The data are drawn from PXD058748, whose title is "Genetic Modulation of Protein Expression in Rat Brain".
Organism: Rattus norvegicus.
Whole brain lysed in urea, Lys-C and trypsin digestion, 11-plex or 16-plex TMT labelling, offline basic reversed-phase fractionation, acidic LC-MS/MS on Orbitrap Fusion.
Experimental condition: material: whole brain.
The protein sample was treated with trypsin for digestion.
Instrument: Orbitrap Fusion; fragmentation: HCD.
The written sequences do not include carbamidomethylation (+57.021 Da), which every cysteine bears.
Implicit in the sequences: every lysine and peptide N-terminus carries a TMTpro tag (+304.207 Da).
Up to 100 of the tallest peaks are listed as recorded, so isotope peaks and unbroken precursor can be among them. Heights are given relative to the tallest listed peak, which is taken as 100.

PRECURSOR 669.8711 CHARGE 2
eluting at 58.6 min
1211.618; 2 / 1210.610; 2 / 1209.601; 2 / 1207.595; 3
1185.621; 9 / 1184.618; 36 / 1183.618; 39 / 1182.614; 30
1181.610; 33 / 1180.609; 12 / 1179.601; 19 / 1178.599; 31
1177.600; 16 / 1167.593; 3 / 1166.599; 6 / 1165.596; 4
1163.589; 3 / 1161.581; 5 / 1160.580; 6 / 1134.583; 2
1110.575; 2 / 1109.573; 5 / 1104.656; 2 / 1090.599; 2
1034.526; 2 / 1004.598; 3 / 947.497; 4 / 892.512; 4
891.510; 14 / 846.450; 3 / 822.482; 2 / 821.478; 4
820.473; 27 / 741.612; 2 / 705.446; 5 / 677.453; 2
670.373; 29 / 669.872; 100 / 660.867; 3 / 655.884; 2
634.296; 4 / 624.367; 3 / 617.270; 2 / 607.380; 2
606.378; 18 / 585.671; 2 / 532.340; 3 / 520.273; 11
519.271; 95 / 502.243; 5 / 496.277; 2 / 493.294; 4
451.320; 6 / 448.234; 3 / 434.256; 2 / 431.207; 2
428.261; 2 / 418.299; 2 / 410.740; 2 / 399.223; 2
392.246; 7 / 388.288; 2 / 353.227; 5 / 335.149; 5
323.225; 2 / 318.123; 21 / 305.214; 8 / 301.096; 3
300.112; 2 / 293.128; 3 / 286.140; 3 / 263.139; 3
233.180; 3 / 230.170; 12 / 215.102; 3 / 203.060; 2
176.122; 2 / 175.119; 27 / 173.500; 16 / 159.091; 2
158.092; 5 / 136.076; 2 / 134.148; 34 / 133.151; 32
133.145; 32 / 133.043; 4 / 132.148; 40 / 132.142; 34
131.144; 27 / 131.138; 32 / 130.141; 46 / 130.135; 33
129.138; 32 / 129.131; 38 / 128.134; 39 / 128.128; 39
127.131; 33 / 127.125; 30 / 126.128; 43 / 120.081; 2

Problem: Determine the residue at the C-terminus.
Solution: Arginine, i.e. R.

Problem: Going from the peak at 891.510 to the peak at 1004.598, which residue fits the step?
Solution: That is a gap of 113.088, so it matches leucine or isoleucine (L/I) (residue mass 113.084).

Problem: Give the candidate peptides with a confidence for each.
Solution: STLVDALCR - 99%

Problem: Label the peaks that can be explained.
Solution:
175.119: y1
335.149: y2
448.234: y3
519.271: y4
634.296: y5
846.450: y7
947.497: y8
392.246: b1
493.294: b2
606.378: b3
705.446: b4
820.473: b5
891.510: b6
1004.598: b7
158.092: y1-NH3
318.123: y2-NH3
431.207: y3-NH3
502.243: y4-NH3
617.270: y5-NH3
677.453: a4
660.867: prec-H2O^2
669.872: prec^2
215.102: internal VD
286.140: internal VDA
399.223: internal LVDA
133.043: immonium C(cam)
305.214: cleaved tag
126.128: reporter ion
127.125: reporter ion
127.131: reporter ion
128.128: reporter ion
128.134: reporter ion
129.131: reporter ion
129.138: reporter ion
130.135: reporter ion
130.141: reporter ion
131.138: reporter ion
131.144: reporter ion
132.142: reporter ion
132.148: reporter ion
133.145: reporter ion
133.151: reporter ion
134.148: reporter ion
176.122: y1+i
520.273: y4+i
607.380: b3+i
670.373: prec^2+i
821.478: b5+i
822.482: b5+2i
892.512: b6+i

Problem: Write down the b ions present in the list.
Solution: b1, b2, b3, b4, b5, b6 and b7.

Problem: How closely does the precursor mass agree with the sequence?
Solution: Compared with the calculated m/z (669.8722), the error amounts to -1.6 ppm.

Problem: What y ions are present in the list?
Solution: y1, y2, y3, y4, y5, y7 and y8.

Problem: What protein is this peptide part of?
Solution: Tripeptidyl-peptidase 2 (Tpp2, Q64560), residues 1118 to 1126.